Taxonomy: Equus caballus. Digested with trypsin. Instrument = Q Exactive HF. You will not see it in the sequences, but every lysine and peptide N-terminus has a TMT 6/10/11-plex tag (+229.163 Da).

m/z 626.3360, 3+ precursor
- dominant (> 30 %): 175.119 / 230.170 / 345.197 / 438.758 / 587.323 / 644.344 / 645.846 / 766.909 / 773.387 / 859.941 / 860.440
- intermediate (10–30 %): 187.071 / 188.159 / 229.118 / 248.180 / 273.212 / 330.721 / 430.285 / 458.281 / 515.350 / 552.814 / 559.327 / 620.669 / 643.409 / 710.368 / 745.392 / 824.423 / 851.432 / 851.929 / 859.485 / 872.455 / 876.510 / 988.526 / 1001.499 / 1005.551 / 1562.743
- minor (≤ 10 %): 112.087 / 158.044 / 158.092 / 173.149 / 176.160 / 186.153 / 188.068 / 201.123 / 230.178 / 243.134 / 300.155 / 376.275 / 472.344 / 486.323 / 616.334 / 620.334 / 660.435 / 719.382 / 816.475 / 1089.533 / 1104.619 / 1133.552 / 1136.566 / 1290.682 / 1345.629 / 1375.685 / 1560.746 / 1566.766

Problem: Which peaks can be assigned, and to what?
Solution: 175.119: y1, 660.435: y3, 330.721: y3++, 876.510: y5, 438.758: y5++, 1005.551: y6, 1104.619: y7, 552.814: y7++, 1290.682: y9, 645.846: y9++, 710.368: y10++, 766.909: y11++, 345.197: b1, 458.281: b2, 587.323: b3, 644.344: b4, 773.387: b5, 872.455: b6, 1001.499: b7, 1345.629: b10, 158.092: y1-NH3, 515.350: y2-NH3, 643.409: y3-NH3, 859.485: y5-NH3, 988.526: y6-NH3, 430.285: a2, 559.327: a3, 745.392: a5, 620.334: prec-H2O+++, 620.669: prec-NH3+++, 187.071: internal-EG, 201.123: internal-EV-CO, 229.118: internal-EV, 243.134: internal-LE, 300.155: internal-LEG, 486.323: internal-QK, 112.087: R-NH3 immonium, 230.170: cleaved tag

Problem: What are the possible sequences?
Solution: DLEGEVESEQKR
Est. probability: 0.99

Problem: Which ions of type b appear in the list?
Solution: b1, b2, b3, b4, b5, b6, b7 and b10.